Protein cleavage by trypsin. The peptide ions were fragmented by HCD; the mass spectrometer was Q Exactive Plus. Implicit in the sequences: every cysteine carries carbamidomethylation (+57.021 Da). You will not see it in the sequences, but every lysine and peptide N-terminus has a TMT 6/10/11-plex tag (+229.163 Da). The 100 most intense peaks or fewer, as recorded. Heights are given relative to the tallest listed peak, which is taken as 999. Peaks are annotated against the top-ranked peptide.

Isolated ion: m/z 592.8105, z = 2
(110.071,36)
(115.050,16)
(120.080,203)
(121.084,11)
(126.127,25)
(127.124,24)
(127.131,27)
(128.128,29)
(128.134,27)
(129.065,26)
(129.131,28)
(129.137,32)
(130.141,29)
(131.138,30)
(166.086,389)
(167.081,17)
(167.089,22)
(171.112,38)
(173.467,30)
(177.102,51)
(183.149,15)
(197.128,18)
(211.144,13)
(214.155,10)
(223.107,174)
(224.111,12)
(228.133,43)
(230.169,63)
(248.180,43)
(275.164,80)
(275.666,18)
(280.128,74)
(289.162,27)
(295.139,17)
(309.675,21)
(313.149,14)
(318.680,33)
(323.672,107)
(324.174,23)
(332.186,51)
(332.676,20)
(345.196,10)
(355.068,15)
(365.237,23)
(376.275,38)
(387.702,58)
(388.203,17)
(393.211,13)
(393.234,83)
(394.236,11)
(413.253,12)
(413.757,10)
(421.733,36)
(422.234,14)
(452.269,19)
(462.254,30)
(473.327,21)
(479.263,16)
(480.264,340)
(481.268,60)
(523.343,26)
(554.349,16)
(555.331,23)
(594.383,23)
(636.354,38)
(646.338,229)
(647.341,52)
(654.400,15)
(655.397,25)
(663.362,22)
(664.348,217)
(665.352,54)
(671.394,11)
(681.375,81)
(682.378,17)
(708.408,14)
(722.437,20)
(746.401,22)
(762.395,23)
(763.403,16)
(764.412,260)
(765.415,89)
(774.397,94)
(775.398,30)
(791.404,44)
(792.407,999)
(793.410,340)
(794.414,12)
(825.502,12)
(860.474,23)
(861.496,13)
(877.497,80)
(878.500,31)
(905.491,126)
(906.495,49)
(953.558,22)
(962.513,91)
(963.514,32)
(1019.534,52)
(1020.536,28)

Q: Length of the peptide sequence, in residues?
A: Peptide length = 9 residues.

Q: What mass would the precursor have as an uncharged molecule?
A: 1183.606 Da, the result of (m/z minus 1.00728) times 2.

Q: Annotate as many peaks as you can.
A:
792.41,b5
166.09,y1
793.41,b5 iso1
480.26,b2
764.41,a5
646.34,b4-H2O
664.35,b4
120.08,F immonium
223.11,y2
905.49,b6
774.40,b5-H2O
962.51,b7
765.42,a5 iso1
393.23,b1
877.50,a6
280.13,y3
230.17,tag ion
481.27,b2 iso1
665.35,b4 iso1
647.34,b4-H2O iso1
1019.53,b8
906.50,b6 iso1
228.13,IGG internal
636.35,a4
171.11,IG internal
129.14,tag reporter
963.51,b7 iso1
878.50,a6 iso1
131.14,tag reporter
462.25,b2-H2O
775.40,b5-H2O iso1
130.14,tag reporter
128.13,tag reporter
129.13,tag reporter
1020.54,b8 iso1
128.13,tag reporter
127.13,tag reporter
126.13,tag reporter
127.12,tag reporter
365.24,a1
167.09,y1 iso1
452.27,a2
295.14,PSQ-H2O internal
115.05,GG internal
313.15,PSQ internal
393.21,y4
224.11,y2 iso1
794.41,b5 iso2
394.24,b1 iso1
121.08,F immonium iso1

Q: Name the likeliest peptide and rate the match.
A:
#1 YSPSQIGGF (0.99)